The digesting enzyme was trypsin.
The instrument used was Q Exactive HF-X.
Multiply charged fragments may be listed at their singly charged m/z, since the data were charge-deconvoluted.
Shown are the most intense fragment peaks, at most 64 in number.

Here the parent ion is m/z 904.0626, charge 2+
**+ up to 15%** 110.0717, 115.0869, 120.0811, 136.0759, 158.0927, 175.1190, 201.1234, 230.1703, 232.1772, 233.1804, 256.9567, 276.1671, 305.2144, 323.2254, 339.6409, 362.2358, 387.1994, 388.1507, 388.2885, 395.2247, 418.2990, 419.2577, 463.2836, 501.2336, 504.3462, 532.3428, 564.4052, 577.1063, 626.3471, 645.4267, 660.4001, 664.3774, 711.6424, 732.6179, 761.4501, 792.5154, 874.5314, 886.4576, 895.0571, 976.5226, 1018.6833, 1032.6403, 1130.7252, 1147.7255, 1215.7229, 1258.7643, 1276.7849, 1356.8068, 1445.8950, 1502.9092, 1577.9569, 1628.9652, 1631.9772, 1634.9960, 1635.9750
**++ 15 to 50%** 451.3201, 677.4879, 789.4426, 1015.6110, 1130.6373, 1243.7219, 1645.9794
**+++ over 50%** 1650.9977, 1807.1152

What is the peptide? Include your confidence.
[+304.2071]-GGIQELIDLIK[+304.2071], high

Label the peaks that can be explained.
451.3201: y1, 564.4052: y2, 677.4879: y3, 792.5154: y4, 1018.6833: y6, 1147.7255: y7, 1445.8950: y10, 362.2358: b1, 419.2577: b2, 532.3428: b3, 660.4001: b4, 789.4426: b5, 1015.6110: b7, 1130.6373: b8, 1243.7219: b9, 1356.8068: b10, 1258.7643: y8-NH3, 504.3462: a3, 761.4501: a5, 1215.7229: a9, 895.0571: precursor-H2O++, 1807.1152: precursor, 305.2144: cleaved tag

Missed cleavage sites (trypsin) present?
None were missed.

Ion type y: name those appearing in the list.
y1, y2, y3, y4, y6, y7 and y10.

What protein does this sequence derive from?
Replication factor C subunit 1 (RFC1, A0A9F5MYD8), residues 735 to 745.